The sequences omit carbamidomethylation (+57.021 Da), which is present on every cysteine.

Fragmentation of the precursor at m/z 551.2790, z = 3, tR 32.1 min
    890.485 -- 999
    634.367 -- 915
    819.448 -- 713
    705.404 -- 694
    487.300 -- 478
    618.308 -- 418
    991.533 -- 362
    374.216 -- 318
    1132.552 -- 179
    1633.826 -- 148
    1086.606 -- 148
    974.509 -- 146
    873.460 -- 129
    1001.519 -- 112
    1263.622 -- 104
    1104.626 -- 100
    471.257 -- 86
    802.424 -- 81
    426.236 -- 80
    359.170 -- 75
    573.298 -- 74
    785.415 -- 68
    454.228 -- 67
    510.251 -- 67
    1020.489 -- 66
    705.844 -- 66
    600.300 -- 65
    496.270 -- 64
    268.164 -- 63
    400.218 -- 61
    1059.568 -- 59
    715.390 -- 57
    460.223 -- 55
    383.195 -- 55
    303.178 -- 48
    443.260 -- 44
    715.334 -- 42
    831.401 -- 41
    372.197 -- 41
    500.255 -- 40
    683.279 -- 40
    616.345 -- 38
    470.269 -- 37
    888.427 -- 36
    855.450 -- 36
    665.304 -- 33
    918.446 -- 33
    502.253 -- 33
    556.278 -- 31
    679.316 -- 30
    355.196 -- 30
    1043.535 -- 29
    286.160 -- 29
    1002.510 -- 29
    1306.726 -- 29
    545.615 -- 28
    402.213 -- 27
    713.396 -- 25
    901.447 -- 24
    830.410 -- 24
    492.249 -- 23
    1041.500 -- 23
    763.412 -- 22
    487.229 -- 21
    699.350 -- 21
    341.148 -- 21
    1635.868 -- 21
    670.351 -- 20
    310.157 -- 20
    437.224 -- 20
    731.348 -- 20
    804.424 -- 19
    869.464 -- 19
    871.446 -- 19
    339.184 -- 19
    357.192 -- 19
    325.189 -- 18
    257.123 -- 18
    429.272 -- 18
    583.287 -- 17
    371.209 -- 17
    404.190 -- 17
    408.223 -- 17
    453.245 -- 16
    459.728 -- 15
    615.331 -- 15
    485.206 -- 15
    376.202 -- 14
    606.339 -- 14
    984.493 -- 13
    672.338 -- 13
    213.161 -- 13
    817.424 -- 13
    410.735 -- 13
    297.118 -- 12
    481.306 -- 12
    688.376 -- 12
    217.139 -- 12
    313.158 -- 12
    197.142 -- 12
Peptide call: QIFMITDGKPSCVR
Conf.: 90%
Not ruled out: none in contention
PTMs: only the fixed ones; Elemental formula: C71H118N20O21S2; Mass error: -4.2 ppm; Share of listed intensity explained: 12%; Backbone bonds with an ion: 6 of 13; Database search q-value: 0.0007; Residues the ladder does not order: Q1-I2, M4-I5, G8-K9, P10-R14
Assignments:
371.209 → b3-H2O
372.197 → b3-NH3
402.213 → y7²⁺
459.728 → y8²⁺
502.253 → b4-H2O
510.251 → y9²⁺
600.300 → y5-H2O
615.331 → b5-H2O
618.308 → y5
705.844 → y12²⁺
785.415 → y7-H2O
831.401 → b7-H2O
888.427 → b8-H2O
918.446 → y8
1263.622 → y11

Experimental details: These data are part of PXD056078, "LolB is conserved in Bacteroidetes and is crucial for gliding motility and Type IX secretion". The sample material stems from Flavobacterium johnsoniae. For digestion, trypsin was used. The peptides were measured on timsTOF Pro.